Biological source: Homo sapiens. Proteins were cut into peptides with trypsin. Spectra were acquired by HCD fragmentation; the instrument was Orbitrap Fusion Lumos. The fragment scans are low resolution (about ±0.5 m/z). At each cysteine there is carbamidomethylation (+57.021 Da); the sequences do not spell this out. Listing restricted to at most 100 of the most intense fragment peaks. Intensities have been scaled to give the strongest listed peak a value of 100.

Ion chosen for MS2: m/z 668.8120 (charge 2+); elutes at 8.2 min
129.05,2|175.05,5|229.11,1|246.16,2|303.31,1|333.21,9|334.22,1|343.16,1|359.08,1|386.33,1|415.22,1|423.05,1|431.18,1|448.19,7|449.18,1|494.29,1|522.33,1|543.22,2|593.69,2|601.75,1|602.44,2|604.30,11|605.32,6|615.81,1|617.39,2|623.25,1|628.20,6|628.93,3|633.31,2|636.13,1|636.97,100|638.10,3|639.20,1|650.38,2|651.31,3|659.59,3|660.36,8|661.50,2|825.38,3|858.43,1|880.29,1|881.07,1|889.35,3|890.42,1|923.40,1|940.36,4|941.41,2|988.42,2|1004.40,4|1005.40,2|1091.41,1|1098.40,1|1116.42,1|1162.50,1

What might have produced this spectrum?
REEM(+15.99)VLDDSAR, near certain

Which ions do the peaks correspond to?
y1 = 175.05; y2 = 246.16; y3 = 333.21; y4 = 448.19; y4 13C = 449.18; b7 = 889.35; b7 13C = 890.42; b8 = 1004.40; b8 13C = 1005.40

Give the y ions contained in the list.
y1, y2, y3 and y4.

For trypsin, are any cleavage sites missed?
1, located after R1.

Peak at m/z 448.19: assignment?
m/z: 448.19 | Ion: y4 | Description: the last 4 residues (DSAR), charge 1+